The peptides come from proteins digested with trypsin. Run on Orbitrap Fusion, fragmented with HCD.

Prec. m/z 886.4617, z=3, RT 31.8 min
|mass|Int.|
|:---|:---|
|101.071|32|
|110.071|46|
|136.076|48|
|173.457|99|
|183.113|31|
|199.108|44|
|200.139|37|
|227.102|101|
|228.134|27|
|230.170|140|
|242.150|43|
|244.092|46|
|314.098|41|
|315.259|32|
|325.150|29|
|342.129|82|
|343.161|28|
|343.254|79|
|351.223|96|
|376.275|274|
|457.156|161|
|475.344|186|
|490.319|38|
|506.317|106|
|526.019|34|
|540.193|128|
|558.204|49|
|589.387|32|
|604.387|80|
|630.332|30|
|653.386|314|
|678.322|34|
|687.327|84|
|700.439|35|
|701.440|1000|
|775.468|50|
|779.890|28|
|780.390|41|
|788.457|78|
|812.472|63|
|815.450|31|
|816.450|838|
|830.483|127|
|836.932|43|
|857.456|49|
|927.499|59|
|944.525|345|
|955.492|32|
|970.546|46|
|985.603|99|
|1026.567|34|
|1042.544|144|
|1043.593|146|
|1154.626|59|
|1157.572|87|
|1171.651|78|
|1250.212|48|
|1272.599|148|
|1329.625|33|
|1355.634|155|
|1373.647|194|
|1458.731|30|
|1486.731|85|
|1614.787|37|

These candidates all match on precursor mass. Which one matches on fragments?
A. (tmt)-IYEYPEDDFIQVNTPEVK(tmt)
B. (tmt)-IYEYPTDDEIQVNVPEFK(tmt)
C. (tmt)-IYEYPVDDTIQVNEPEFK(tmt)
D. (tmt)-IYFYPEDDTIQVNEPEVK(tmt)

The answer is D. Matched ions (b and y): 7 for A, 4 for B, 3 for C and 19 for D.

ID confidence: 0.99
Interpreted peaks: 101.071 is imm Q | 136.076 is imm Y | 199.108 is PE-CO internal | 200.139 is QV-CO internal | 227.102 is PE internal | 228.134 is QV internal | 230.170 is intact tag | 242.150 is IQ internal | 244.092 is NE internal | 315.259 is a1 | 325.150 is VNE-H2O internal | 342.129 is PED internal | 343.161 is VNE internal | 343.254 is b1 | 351.223 is y4^2 | 376.275 is y1 | 457.156 is PEDD internal | 475.344 is y2 | 506.317 is b2 | 558.204 is PEDDT internal | 604.387 is y3 | 653.386 is b3 | 701.440 is y4 | 788.457 is a4 | 812.472 is y5-H2O | 816.450 is b4 | 830.483 is y5 | 927.499 is y6-NH3 | 944.525 is y6 | 1026.567 is y7-NH3 | 1042.544 is b6 | 1043.593 is y7 | 1154.626 is y8-NH3 | 1157.572 is b7 | 1171.651 is y8 | 1272.599 is b8 | 1355.634 is b9-H2O | 1373.647 is b9 | 1458.731 is a10 | 1486.731 is b10 | 1614.787 is b11